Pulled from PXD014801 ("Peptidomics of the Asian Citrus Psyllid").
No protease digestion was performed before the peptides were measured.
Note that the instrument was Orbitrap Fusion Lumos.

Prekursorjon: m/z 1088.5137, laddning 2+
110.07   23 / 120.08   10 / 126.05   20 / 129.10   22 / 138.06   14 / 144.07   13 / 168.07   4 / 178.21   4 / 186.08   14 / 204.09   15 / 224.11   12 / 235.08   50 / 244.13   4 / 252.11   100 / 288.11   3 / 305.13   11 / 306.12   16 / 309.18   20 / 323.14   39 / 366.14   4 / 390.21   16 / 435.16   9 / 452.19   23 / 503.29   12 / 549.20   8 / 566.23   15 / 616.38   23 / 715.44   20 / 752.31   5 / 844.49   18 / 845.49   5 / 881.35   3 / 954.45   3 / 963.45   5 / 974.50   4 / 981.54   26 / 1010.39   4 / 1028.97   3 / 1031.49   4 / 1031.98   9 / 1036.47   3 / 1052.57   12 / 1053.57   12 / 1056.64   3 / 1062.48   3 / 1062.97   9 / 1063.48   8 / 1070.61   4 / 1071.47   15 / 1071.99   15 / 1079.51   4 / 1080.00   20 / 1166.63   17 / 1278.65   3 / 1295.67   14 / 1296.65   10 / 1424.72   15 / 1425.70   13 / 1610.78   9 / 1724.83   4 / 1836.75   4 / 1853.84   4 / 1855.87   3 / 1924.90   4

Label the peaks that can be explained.
110.07,imm(H)
224.11,a2
235.08,b2-NH3
252.11,b2
305.13,b3-H2O
306.12,b3-NH3
323.14,b3
390.21,y3
435.16,b4-NH3
452.19,b4
503.29,y4
549.20,b5-NH3
566.23,b5
616.38,y5
715.44,y6
752.31,b6
844.49,y7
881.35,b7
954.45,y16-NH3^2
963.45,b16-NH3^2
981.54,y8
1010.39,b8
1028.97,b17^2
1031.49,y17^2
1031.98,y17^2 M+1
1052.57,y9
1053.57,y9 M+1
1079.51,parent-H2O^2
1080.00,parent-NH3^2
1166.63,y10
1278.65,y11-NH3
1295.67,y11
1424.72,y12
1610.78,y13
1724.83,y14
1853.84,y15
1924.90,y16

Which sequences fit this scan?
NHAENWEENAHEVLIRNT 0.99

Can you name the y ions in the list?
y3, y4, y5, y6, y7, y8, y9, y10, y11, y12, y13, y14, y15, y16 and y17.

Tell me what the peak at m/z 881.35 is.
It is b7 at m/z 881.35: the first 7 residues (NHAENWE), charge 1+.

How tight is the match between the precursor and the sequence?
The deviation from the calculated m/z of 1088.5119 is +1.6 ppm.

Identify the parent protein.
Pleiotrophin-A-like isoform X1 (LOC103512635, A0A1S4EFZ1), residues 20 to 37.